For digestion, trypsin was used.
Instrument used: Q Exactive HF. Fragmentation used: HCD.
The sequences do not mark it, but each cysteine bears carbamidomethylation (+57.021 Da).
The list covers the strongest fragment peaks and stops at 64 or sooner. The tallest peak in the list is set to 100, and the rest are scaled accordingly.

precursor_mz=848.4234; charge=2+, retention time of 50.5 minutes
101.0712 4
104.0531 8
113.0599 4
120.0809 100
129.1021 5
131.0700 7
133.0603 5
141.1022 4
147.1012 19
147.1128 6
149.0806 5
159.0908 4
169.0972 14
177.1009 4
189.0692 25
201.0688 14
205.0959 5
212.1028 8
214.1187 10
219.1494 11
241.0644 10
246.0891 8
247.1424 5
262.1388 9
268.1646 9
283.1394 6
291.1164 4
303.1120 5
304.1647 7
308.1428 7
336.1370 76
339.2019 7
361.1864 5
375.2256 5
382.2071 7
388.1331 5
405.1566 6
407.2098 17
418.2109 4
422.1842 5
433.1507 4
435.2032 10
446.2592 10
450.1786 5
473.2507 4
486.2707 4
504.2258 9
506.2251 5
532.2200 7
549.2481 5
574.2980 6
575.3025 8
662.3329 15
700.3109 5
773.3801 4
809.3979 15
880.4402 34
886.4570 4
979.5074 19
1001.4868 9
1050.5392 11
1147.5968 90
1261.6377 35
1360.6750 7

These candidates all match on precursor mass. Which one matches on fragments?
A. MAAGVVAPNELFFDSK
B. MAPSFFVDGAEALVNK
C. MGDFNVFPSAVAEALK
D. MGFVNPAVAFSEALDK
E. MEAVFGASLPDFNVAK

D, MGFVNPAVAFSEALDK.

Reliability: 99%
Assignments:
mz,ion
104.05,immonium M
120.08,immonium F
129.10,y1-H2O
141.10,internal PA-CO
147.11,y1
169.10,internal PA
177.10,internal GF-CO
189.07,b2
205.10,internal GF
212.10,internal NP
214.12,internal VN
219.15,internal FV-CO
247.14,internal FV
262.14,y2
268.16,internal PAV
283.14,internal NPA
304.16,internal GFV
308.14,a3
336.14,b3
339.20,internal PAVA
361.19,internal FVN
375.23,y3
382.21,internal VNPA
407.21,a4
418.21,internal GFVN
435.20,b4
446.26,y4
486.27,internal PAVAF
532.22,b5-NH3
549.25,b5
574.30,y11++
575.30,y5
662.33,y6
700.31,b7-NH3
809.40,y7
880.44,y8
979.51,y9
1050.54,y10
1147.60,y11
1261.64,y12